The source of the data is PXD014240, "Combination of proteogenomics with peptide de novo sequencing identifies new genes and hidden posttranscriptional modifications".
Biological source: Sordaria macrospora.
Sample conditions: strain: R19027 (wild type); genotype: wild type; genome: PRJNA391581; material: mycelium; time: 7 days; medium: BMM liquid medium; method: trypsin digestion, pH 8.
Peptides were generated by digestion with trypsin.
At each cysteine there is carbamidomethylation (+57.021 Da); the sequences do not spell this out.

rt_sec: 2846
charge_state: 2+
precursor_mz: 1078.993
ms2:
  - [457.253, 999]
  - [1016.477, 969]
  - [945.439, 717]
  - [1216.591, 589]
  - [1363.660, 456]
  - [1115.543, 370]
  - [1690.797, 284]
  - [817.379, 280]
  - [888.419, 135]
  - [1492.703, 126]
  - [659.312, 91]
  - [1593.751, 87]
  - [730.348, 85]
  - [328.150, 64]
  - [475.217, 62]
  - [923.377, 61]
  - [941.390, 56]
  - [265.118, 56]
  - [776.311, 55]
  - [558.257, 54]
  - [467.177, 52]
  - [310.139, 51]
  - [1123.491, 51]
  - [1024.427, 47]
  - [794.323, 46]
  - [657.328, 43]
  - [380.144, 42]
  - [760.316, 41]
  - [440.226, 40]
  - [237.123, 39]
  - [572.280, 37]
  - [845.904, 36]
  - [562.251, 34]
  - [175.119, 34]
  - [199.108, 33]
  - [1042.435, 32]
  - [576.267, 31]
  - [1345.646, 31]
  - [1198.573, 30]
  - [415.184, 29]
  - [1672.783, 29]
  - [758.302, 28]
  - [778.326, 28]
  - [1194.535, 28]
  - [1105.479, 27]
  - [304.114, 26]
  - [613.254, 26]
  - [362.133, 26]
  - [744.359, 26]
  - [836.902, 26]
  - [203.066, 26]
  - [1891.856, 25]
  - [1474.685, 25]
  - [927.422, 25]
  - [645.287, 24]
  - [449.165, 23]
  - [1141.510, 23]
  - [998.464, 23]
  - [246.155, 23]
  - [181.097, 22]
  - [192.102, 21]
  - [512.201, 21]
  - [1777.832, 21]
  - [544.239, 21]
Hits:
  YTDSPTEFTVAGASASDPNAR, secure
Theoretical neutral mass: 2155.9658 Da
Share of listed intensity explained: 94%
Bonds covered: 18 of 20
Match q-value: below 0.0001
Protein: TAP42 protein (SMACR_00948, A0A8S8ZRS1)
Location: 208-228
Protein's organism: Sordaria macrospora
Measured neutral mass: 2155.971 Da
Order not fixed by the main ion series: Y1-T2, P18-N19
Marked peaks: y1 175.12, y2 246.16, y4 457.25, y5 572.28, y6 659.31, y7 730.35, y8 817.38, y9 888.42, y10 945.44, y11 1016.48, y12 1115.54, y13 1216.59, y14 1363.66, y15 1492.70, y16 1593.75, y17 1690.80, y17(2+) 845.90, y18 1777.83, b2 265.12, b3 380.14, b4 467.18, b7 794.32, b8 941.39, b9 1042.44, b10 1141.51, y4-NH3 440.23, y10-H2O 927.42, y11-H2O 998.46, y13-H2O 1198.57, y14-H2O 1345.65, y15-H2O 1474.69, y17-H2O 1672.78, y17-H2O(2+) 836.90, b3-H2O 362.13, b4-H2O 449.17, b7-H2O 776.31, b8-H2O 923.38, b9-H2O 1024.43, b10-H2O 1123.49, b11-H2O 1194.54, a2 237.12, internal-PT-H2O 181.10, internal-PT 199.11, internal-DS 203.07, internal-TDS 304.11, internal-PTE-H2O 310.14, internal-PTE 328.15, internal-SPTE 415.18, internal-PTEF 475.22, internal-PTEFT 576.27